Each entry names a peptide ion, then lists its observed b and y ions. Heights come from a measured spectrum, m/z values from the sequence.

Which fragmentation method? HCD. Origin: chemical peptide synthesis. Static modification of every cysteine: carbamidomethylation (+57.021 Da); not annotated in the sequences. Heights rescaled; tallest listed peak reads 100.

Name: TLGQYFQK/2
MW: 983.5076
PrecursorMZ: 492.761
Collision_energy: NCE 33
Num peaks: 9
147.113 33 y1+
215.139 27 b2+
272.160 3 b3+
275.171 19 y2+
422.240 24 y3+
442.237 1 y7++
585.303 22 y4+
770.383 100 y6+
883.467 6 y7+

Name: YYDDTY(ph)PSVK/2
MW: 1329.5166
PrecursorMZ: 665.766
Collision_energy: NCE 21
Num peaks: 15
147.113 4 y1+
327.134 38 b2+
430.266 16 y4+
442.161 14 b3+
502.702 2 y8++
557.188 7 b4+
584.234 17 y9++
658.235 3 b5+
673.296 11 y5+
774.343 12 y6+
889.370 20 y7+
901.265 5 b6+
1004.397 100 y8+
1167.461 12 y9+
1184.418 1 b9+

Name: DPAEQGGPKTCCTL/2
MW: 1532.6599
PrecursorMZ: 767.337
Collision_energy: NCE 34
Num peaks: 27
132.102 7 y1+
213.087 69 b2+
233.150 24 y2+
284.124 100 b3+
393.180 11 y3+
413.167 60 b4+
491.235 2 b10++
541.225 17 b5+
553.211 4 y4+
571.251 2 b11++
598.247 10 b6+
651.266 2 b12++
654.259 2 y5+
655.268 11 b7+
709.824 3 y13++
752.321 2 b8+
782.354 3 y6+
879.406 21 y7+
880.416 7 b9+
936.428 13 y8+
981.464 4 b10+
993.449 30 y9+
1121.508 7 y10+
1141.494 5 b11+
1250.550 7 y11+
1301.525 1 b12+
1321.588 3 y12+

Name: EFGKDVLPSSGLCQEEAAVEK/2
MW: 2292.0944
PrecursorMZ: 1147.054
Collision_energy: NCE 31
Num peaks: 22
147.113 2 y1+
276.155 9 y2+
277.118 2 b2+
375.224 8 y3+
446.261 10 y4+
462.235 3 b4+
517.298 9 y5+
577.262 21 b5+
646.341 8 y6+
676.330 29 b6+
752.851 2 y14++
775.383 5 y7+
789.414 32 b7+
903.442 3 y8+
1008.999 2 y19++
1063.472 6 y9+
1233.578 10 y11+
1320.610 5 y12+
1407.642 7 y13+
1504.695 100 y14+
1617.779 18 y15+
1831.874 2 y17+

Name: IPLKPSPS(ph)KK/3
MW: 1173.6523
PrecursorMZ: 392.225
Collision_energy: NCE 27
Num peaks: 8
147.113 21 y1+
211.144 60 b2+
275.208 8 y2+
426.223 10 y7++
531.291 100 y9++
539.259 7 y4+
723.344 59 y6+
851.439 13 y7+

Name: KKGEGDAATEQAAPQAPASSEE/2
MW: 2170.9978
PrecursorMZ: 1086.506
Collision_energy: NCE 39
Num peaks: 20
148.060 8 y1+
257.197 11 b2+
277.103 13 y2+
364.135 6 y3+
443.261 4 b4+
451.167 13 y4+
522.204 3 y5+
558.270 8 b11++
593.789 5 b12++
615.310 15 b6+
619.257 100 y6+
686.347 11 b7+
690.294 25 y7+
757.384 15 b8+
858.432 6 b9+
915.405 14 y9+
987.474 11 b10+
1115.533 9 b11+
1186.570 11 b12+
1257.607 23 b13+

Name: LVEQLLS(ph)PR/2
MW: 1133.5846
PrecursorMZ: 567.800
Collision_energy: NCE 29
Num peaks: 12
175.119 8 y1+
213.160 83 b2+
272.172 100 y2+
342.202 13 b3+
439.170 48 y3+
470.261 14 b4+
552.254 33 y4+
665.338 34 y5+
696.429 11 b6+
793.397 12 y6+
922.439 56 y7+
1021.508 12 y8+

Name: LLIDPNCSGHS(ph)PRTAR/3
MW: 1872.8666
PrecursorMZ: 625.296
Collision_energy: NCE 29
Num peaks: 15
175.119 3 y1+
227.175 57 b2+
300.682 11 y5++
340.259 3 b3+
347.204 1 y3+
455.286 9 b4+
481.222 1 y8++
524.738 2 y9++
600.358 9 y5+
604.753 4 y10++
710.301 100 y12++
767.356 4 y6+
767.814 33 y13++
824.357 37 y14++
880.899 4 y15++

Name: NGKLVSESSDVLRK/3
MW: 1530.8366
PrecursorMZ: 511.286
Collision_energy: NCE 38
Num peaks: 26
147.113 10 y1+
258.187 9 y4++
300.167 21 b3+
303.214 13 y2+
315.700 5 y5++
359.216 13 y6++
402.732 20 y7++
408.217 2 b8++
413.251 27 b4+
416.298 46 y3+
467.254 6 y8++
510.770 36 y9++
512.319 11 b5+
515.366 63 y4+
560.304 20 y10++
599.351 7 b6+
616.846 17 y11++
630.393 55 y5+
709.404 2 y13++
717.425 63 y6+
728.394 5 b7+
804.457 91 y7+
933.500 26 y8+
1020.532 100 y9+
1119.600 13 y10+
1232.684 3 y11+

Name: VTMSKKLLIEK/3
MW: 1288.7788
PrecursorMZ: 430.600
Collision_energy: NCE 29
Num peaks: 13
147.113 18 y1+
201.123 13 b2+
276.155 9 y2+
389.239 7 y3+
436.302 4 y7++
479.818 23 y8++
502.324 7 y4+
545.339 58 y9++
595.862 100 y10++
615.408 9 y5+
743.503 10 y6+
871.598 4 y7+
958.630 11 y8+